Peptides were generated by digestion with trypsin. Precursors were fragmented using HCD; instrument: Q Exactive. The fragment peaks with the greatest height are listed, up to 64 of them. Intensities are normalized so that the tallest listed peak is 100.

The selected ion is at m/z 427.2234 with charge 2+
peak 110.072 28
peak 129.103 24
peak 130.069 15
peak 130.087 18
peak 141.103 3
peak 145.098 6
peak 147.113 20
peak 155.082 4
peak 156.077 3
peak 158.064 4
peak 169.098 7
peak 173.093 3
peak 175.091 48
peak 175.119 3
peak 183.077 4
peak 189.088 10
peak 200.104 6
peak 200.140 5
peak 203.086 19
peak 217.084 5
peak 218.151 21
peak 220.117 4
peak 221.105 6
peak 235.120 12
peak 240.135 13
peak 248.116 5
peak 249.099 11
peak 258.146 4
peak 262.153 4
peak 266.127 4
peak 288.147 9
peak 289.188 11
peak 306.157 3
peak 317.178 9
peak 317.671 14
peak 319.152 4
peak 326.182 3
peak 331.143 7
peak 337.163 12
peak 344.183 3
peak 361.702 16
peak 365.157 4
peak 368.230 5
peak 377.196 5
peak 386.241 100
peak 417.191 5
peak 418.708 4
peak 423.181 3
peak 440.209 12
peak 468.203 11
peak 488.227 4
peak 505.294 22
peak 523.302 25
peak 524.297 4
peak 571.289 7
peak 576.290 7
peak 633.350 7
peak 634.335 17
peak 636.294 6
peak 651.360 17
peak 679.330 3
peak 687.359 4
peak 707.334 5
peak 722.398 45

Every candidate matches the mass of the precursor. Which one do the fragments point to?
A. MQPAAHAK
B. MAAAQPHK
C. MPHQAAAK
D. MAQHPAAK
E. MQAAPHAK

D, peptide MAQHPAAK. Ion types: b and y; matched: 6 for A, 7 for B, 7 for C, 15 for D and 9 for E.

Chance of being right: 0.99
Assignments: y4 = 386.241 | a2 = 175.091 | y7 = 722.398 | Imm-H = 110.072 | y5 = 523.302 | y1-18 = 129.103 | y2 = 218.151 | y1 = 147.113 | b2 = 203.086 | y1-17 = 130.087 | y6-17 = 634.335 | y6 = 651.360 | y7^2 = 361.702 | y6-17^2 = 317.671 | internal PAA = 240.135 | internal AQH = 337.163 | internal HP = 235.120 | a4 = 440.209 | b4 = 468.203 | y3 = 289.188 | b3 = 331.143 | internal PA = 169.098 | internal AQ = 200.104 | b6 = 636.294 | y2-18 = 200.140 | b7 = 707.334 | internal HPAA = 377.196 | y4-18 = 368.230 | y5^2 = 262.153 | internal QH = 266.127 | p-17^2 = 418.708 | internal HPA = 306.157 | internal PA-28 = 141.103 | y6^2 = 326.182